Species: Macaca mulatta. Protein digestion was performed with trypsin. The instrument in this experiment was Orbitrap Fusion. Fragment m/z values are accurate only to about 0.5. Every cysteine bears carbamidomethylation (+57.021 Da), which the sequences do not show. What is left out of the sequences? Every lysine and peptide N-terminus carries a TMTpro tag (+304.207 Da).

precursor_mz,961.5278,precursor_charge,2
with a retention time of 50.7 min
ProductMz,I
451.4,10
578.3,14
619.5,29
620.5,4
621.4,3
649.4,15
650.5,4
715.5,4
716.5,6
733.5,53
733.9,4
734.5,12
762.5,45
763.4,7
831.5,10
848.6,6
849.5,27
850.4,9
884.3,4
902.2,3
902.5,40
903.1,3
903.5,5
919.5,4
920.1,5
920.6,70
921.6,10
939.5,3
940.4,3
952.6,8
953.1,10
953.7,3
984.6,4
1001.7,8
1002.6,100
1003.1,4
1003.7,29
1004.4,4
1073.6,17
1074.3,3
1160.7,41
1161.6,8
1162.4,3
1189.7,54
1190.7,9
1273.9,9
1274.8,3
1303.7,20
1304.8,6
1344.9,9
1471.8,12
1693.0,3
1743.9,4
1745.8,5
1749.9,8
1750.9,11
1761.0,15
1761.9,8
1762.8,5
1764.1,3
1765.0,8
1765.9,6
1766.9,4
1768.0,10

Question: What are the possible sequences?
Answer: GSEAISAPGDNPAK
Chance of being right: 99%

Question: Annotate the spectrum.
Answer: 451.4: y1, 619.5: y3, 733.5: y4, 848.6: y5, 1002.6: y7, 1073.6: y8, 1160.7: y9, 1273.9: y10, 1344.9: y11, 578.3: b3, 649.4: b4, 762.5: b5, 849.5: b6, 920.6: b7, 1189.7: b10, 1303.7: b11, 1471.8: b13, 715.5: y4-H2O, 716.5: y4-NH3, 984.6: y7-H2O, 902.5: b7-H2O, 831.5: b6-H2O or y5-NH3, 952.6: precursor-H2O²⁺, 620.5: y3 iso1, 650.5: b4 iso1, 763.4: b5 iso1, 850.4: b6 iso1, 921.6: b7 iso1, 1161.6: y9 iso1, 1190.7: b10 iso1, 1274.8: y10 iso1, 1304.8: b11 iso1

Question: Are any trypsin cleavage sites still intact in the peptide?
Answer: Zero.

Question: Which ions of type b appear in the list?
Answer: b3, b4, b5, b6, b7, b10, b11 and b13.

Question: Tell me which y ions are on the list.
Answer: y1, y3, y4, y5, y7, y8, y9, y10 and y11.